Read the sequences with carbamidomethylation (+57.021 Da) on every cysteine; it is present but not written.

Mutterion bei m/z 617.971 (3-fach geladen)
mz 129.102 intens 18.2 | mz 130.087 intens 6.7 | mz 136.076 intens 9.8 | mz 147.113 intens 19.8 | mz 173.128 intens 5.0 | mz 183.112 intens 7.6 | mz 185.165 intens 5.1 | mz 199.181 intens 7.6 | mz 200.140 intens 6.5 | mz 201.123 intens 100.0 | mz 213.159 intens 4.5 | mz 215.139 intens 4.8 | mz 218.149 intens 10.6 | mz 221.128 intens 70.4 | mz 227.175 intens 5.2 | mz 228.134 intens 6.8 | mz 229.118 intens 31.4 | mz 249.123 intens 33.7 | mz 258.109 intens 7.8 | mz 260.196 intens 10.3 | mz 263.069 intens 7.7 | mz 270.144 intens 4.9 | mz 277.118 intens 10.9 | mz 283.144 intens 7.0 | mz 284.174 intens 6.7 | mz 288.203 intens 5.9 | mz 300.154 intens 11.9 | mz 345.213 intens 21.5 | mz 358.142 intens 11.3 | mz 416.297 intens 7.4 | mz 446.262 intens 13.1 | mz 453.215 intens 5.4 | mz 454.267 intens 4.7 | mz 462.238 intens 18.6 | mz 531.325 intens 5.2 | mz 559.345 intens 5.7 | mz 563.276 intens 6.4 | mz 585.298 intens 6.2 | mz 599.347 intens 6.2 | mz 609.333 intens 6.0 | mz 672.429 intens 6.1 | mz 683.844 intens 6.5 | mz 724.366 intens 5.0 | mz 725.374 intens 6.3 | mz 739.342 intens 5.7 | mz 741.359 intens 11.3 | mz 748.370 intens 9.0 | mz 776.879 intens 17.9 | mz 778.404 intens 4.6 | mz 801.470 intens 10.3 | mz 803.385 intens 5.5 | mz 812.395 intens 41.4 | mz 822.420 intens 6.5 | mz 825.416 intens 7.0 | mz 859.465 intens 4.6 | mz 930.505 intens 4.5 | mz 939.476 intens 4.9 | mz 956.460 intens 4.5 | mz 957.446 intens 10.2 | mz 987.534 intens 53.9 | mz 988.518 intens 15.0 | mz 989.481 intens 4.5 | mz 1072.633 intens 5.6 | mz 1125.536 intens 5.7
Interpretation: DLAADIQHYGQNLEHK
Estimated confidence: 99%
PTMs: none
Elemental formula: C80H122N24O27
Intensity explained: 39%
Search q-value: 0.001
Neutral mass: 1850.891 Da
Peak labels: y1-H2O (129.102), y1-NH3 (130.087), imm Y (136.076), y1 (147.113), a2 (201.123), b2 (229.118), internal AAD (258.109), y2 (284.174), b3 (300.154), y9^2 (563.276), y11^2 (683.844), y12^2 (741.359), y13^2 (776.879), y14-H2O^2 (803.385), y14^2 (812.395), y7 (825.416), y9 (1125.536)

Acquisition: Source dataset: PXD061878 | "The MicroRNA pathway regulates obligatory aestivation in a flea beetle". Biological source: Psylliodes chrysocephalus. The sample: material: whole body, adult females (pool of 4). The protease here was trypsin. Which instrument and fragmentation? Q Exactive and HCD.